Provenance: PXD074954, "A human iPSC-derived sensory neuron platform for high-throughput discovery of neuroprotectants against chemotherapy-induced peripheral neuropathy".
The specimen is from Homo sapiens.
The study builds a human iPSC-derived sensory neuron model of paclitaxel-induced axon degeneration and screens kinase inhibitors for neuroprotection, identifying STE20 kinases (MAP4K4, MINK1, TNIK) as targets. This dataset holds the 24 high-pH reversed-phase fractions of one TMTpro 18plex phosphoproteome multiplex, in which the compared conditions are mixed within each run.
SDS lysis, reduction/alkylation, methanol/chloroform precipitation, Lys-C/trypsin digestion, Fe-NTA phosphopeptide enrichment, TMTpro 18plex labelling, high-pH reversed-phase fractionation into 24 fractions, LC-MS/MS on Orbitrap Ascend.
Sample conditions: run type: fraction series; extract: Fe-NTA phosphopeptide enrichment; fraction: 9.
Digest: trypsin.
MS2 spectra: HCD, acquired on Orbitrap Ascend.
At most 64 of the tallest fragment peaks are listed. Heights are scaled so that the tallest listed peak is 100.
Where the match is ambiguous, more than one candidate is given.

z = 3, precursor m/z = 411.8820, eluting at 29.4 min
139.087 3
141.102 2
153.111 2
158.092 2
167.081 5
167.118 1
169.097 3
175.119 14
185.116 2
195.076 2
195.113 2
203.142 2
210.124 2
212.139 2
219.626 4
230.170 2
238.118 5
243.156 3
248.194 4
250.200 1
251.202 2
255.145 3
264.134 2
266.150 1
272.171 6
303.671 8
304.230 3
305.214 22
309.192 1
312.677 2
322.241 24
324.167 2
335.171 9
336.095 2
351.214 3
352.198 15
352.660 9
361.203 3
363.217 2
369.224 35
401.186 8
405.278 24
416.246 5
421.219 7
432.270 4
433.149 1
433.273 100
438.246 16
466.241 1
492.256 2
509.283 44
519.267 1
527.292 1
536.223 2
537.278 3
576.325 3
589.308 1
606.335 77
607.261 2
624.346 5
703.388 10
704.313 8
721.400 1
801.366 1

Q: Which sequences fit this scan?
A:
- [TMTpro]-QPPAS[Phospho]PPR, probability 0.99

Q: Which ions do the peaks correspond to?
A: 141.10 (int. PA-CO); 158.09 (y1-NH3); 167.12 (int. PP-CO); 169.10 (int. PA); 175.12 (y1); 185.12 (y3++); 195.11 (int. PP); 219.63 (y4-H3PO4++); 255.15 (y2-NH3); 266.15 (int. PPA); 272.17 (y2); 303.67 (y6-H3PO4++); 305.21 (tag ion); 336.10 (int. PAS[Phospho]); 351.21 (y3-H2O); 352.20 (y3-NH3); 352.66 (y6++); 369.22 (y3); 401.19 (y7++); 405.28 (a1); 433.15 (int. PPAS[Phospho]); 433.27 (b1); 438.25 (y4-H3PO4); 509.28 (y5-H3PO4); 536.22 (y4); 606.34 (y6-H3PO4); 607.26 (y5); 703.39 (y7-H3PO4); 704.31 (y6); 801.37 (y7)